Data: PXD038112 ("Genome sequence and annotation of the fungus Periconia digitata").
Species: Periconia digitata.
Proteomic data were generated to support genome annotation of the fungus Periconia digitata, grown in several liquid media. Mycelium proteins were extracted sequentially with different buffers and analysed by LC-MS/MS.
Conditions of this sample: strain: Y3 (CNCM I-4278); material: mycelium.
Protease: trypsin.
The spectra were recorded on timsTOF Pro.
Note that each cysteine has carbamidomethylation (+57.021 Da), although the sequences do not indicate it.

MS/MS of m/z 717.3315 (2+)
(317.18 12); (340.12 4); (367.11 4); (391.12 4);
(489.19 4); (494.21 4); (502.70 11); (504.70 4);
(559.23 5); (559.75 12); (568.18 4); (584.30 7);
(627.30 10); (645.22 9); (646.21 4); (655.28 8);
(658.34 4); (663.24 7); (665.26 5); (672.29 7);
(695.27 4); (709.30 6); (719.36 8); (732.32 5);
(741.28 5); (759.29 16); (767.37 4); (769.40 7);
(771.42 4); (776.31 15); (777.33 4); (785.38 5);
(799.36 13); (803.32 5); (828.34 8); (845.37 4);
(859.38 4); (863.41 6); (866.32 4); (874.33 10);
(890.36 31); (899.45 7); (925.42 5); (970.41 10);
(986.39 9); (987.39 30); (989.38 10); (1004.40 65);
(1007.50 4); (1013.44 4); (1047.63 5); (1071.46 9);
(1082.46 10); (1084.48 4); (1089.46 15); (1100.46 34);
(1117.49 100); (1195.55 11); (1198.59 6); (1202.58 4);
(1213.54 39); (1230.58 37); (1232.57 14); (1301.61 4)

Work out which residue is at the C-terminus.
Asparagine (N).

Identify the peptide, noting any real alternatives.
#1 SGGMSNELNNIIAN, 0.99

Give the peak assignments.
317.18 y3+
658.34 y6+
771.42 y7+
1232.57 y11+
663.24 b7+
776.31 b8+
890.36 b9+
1004.40 b10+
1117.49 b11+
1230.58 b12+
1301.61 b13+
645.22 b7-H2O+
646.21 b7-NH3+
759.29 b8-NH3+
986.39 b10-H2O+
987.39 b10-NH3+
1100.46 b11-NH3+
1213.54 b12-NH3+
1202.58 a12+

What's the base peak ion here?
m/z 1117.49 = b11+; the first 11 residues (SGGMSNELNNI), charge 1+.

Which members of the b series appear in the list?
b7, b8, b9, b10, b11, b12 and b13.